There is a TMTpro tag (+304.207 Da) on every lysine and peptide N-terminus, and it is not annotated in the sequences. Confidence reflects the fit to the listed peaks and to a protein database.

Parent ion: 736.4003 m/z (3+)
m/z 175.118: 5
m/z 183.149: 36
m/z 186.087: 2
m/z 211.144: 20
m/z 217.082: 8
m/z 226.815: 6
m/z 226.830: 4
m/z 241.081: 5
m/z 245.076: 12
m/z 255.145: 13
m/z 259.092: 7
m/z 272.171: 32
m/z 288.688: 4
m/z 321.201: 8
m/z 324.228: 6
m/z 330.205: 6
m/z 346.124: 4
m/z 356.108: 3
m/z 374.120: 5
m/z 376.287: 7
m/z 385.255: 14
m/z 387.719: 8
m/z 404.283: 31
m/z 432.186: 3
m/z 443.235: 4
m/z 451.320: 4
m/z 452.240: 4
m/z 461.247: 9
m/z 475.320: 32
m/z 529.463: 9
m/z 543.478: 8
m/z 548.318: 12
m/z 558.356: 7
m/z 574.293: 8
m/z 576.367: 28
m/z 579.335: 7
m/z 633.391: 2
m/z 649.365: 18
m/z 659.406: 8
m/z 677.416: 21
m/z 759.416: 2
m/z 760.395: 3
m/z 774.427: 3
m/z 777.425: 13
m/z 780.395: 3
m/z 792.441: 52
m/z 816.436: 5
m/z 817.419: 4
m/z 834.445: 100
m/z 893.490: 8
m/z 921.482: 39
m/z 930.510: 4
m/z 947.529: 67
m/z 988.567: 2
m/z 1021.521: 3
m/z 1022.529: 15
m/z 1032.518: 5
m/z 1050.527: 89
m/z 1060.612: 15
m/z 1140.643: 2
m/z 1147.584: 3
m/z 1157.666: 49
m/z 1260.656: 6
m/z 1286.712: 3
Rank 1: VATTDEEPILGQTYLPR (99%)
Calculated monoisotopic mass: 2206.1806 Da
Precursor mass error: -0.7 ppm
Bonds covered: 16 of 16
Precursor neutral mass: 2206.179 Da
Residues whose order the peaks leave open: none
Assigned peaks:
- y1, 175.118
- int PI-CO, 183.149
- int GQ, 186.087
- int PI, 211.144
- int TD, 217.082
- int EE-H2O, 241.081
- int DE, 245.076
- y2-NH3, 255.145
- int EE, 259.092
- y2, 272.171
- int PIL, 324.228
- int TDE, 346.124
- int DEE-H2O, 356.108
- int DEE, 374.120
- a1, 376.287
- y3, 385.255
- b1, 404.283
- b2, 475.320
- y4, 548.318
- b3-H2O, 558.356
- b3, 576.367
- y10^2, 579.335
- y5, 649.365
- b4-H2O, 659.406
- b4, 677.416
- y6-H2O, 759.416
- y6-NH3, 760.395
- b5-H2O, 774.427
- y6, 777.425
- b5, 792.441
- y7-H2O, 816.436
- y7-NH3, 817.419
- y7, 834.445
- a6, 893.490
- b6, 921.482
- y8-NH3, 930.510
- y8, 947.529
- a7, 1022.529
- b7-H2O, 1032.518
- b7, 1050.527
- y9, 1060.612
- y10-NH3, 1140.643
- b8, 1147.584
- y10, 1157.666
- b9, 1260.656
- y11, 1286.712

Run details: The protein sample was treated with trypsin for digestion. Tandem mass spectra were obtained on Orbitrap Fusion Lumos.